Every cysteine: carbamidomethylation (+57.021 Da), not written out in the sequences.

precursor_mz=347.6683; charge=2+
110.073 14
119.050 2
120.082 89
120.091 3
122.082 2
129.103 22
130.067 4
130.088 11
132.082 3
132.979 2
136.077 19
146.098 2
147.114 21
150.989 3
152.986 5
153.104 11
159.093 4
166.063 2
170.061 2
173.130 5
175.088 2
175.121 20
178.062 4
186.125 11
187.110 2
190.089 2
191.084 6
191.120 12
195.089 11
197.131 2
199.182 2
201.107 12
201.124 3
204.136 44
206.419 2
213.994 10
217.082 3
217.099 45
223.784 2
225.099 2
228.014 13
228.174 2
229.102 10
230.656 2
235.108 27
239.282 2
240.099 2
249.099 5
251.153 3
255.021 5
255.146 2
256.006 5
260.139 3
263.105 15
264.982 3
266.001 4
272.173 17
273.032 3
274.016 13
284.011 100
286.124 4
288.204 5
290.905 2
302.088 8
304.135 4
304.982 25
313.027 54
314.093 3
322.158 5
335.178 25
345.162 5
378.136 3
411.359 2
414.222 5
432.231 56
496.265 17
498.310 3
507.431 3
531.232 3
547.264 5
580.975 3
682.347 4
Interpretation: FDPMGK
Assignment confidence: almost certain, 98%
Other possibilities: none
PTMs: none
Calculated monoisotopic mass: 693.3156 Da
Precursor error: +9.3 ppm
Explained intensity: 37%
Taxon: Homo sapiens
Measured neutral mass: 693.322 Da
Residues the ladder does not order: none
Identified fragments: 120.08 [imm. F]; 129.10 [y1-H2O]; 130.09 [y1-NH3]; 147.11 [y1]; 186.13 [y2-H2O]; 187.11 [y2-NH3]; 204.14 [y2]; 235.11 [a2]; 263.11 [b2]; 286.12 [internal PMG]; 335.18 [y3]; 414.22 [y4-H2O]; 432.23 [y4]; 547.26 [y5]

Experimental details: The sample originates from Homo sapiens. Enzymatic digestion was performed using trypsin. Fragmentation used: HCD.